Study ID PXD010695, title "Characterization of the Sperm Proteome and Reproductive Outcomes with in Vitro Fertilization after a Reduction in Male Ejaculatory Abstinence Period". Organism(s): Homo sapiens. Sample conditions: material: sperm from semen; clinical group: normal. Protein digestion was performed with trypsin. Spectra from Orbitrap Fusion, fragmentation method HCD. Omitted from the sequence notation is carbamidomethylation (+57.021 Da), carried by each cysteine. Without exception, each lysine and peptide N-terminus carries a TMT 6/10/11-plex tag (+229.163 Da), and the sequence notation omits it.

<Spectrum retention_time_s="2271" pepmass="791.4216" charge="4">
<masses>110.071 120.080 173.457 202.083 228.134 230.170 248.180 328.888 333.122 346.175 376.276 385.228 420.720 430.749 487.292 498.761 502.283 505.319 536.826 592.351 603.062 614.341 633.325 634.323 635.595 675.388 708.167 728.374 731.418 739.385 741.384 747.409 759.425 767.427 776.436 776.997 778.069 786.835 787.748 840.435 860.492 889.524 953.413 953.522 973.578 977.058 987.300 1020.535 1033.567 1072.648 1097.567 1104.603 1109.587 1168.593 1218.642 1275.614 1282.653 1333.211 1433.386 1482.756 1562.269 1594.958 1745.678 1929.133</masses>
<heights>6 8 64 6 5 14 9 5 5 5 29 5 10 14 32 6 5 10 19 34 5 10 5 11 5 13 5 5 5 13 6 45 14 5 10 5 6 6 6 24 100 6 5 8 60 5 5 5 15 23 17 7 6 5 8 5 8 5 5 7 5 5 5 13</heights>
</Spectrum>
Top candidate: TTSDLLLVMSNLYSLNAGSLTM[Oxidation]SEK
Reliability: secure
Close rivals: n/a
Calculated mass: 3161.6605 Da
Precursor error: -1.0 ppm
Explained intensity: 58%
Source protein: UTP--glucose-1-phosphate uridylyltransferase (UGP2, Q16851)
Protein positions: 397-421
Species: Homo sapiens
Measured neutral mass: 3161.657 Da
Stretches of unproven order: T1-D4, M9-Y13, S14-L15, N16-A17, G18-S19
Annotated peaks: {"y1": 376.276, "y2": 505.319, "y3": 592.351, "y4": 739.385, "y5": 840.435, "y5 2+": 420.720, "y6": 953.522, "y8": 1097.567, "y10": 1282.653, "y12": 1482.756, "b4": 634.323, "b5": 747.409, "b6": 860.492, "b7": 973.578, "b8": 1072.648, "y4-CH4SO": 675.388, "y5-CH4SO": 776.436, "y6-CH4SO": 889.524, "y8-CH4SO": 1033.567, "y9-CH4SO": 1104.603, "int SN": 202.083, "int NL": 228.134, "int MSN": 333.122, "tag ion": 230.170}